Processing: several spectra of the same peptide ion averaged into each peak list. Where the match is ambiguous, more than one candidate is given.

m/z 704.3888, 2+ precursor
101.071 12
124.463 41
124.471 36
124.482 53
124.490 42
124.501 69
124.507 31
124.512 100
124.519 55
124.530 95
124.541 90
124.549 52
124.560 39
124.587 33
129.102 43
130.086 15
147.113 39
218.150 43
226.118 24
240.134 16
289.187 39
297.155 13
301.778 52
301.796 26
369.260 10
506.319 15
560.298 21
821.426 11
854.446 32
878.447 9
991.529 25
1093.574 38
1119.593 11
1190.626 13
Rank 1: RLVHGEEGLQAAK
ID confidence: 99%
Elemental formula: C60H102N20O19 | Calculated monoisotopic mass: 1406.7630 Da | Explained intensity: 25% | Bonds covered: 8 of 12 | Protein: Tyrosine--tRNA ligase (tyrS, P0AGJ9)
Peak assignments: imm Q 101.07, y1-18 129.10, y1-17 130.09, y1 147.11, y2 218.15, y3 289.19, b3 369.26, b4 506.32, b10^2+ 560.30, b7 821.43, b8 878.45, b9 991.53, b10 1119.59, b11 1190.63

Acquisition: Sample from Escherichia coli. Fragmentation method: HCD.